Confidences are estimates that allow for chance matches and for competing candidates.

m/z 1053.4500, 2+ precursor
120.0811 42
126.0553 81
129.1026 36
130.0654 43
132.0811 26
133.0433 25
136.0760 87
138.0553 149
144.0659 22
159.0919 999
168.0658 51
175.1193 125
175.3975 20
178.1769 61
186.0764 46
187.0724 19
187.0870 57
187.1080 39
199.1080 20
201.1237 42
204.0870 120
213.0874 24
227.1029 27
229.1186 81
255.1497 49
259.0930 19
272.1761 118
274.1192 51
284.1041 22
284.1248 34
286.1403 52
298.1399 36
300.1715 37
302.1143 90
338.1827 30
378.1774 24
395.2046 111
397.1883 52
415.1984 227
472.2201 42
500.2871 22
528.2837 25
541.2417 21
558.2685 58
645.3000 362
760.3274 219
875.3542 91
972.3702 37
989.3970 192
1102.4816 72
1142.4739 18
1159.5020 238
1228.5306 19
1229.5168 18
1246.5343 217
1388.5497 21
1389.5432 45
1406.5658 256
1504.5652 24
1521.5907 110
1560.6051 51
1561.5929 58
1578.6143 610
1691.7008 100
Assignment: LDWLGN(deam)C(cam)SGLNDDSYGYR [99%]
PTMs: deamidation on N6 and carbamidomethylation on C7 | Molecular formula: C90H128N24O33S | Backbone bonds with an ion: 16 of 17 | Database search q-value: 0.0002 | From protein: Sodium/potassium-transporting ATPase subunit beta-1 (Atp1b1, P14094) | Protein positions: 153-170 | Organism: Mus musculus
Fragment matches: [(133.0433, "C(cam) immonium"), (136.0760, "Y immonium"), (159.0919, "W immonium"), (175.1193, "y1"), (201.1237, "a2"), (229.1186, "b2"), (272.1761, "internal WL-CO"), (274.1192, "internal DW-CO"), (286.1403, "internal LGN(deam)"), (300.1715, "internal WL"), (302.1143, "internal DW"), (338.1827, "y2"), (378.1774, "y3-NH3"), (395.2046, "y3"), (397.1883, "b3-H2O"), (415.1984, "b3"), (472.2201, "internal DWLG"), (500.2871, "a4"), (528.2837, "b4"), (541.2417, "y4-NH3"), (558.2685, "y4"), (645.3000, "y5"), (760.3274, "y6"), (875.3542, "y7"), (972.3702, "y8-NH3"), (989.3970, "y8"), (1102.4816, "y9"), (1142.4739, "y10-NH3"), (1159.5020, "y10"), (1228.5306, "y11-H2O"), (1229.5168, "y11-NH3"), (1246.5343, "y11"), (1388.5497, "y12-H2O"), (1389.5432, "y12-NH3"), (1406.5658, "y12"), (1504.5652, "y13-NH3"), (1521.5907, "y13"), (1560.6051, "y14-H2O"), (1561.5929, "y14-NH3"), (1578.6143, "y14"), (1691.7008, "y15")]

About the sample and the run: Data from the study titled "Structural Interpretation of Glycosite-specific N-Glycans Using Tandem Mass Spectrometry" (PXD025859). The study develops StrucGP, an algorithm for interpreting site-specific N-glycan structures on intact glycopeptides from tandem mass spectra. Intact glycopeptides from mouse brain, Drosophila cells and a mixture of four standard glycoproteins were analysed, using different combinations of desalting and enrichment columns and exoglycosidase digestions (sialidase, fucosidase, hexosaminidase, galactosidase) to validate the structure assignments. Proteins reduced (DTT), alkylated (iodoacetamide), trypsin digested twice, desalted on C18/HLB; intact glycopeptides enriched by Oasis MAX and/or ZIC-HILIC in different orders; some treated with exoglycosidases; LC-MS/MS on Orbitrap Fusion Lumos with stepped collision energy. Conditions of this sample: organism: Mus musculus; material: brain; treatment: sialidase. The digesting enzyme was trypsin. Instrument: Orbitrap Fusion Lumos, HCD.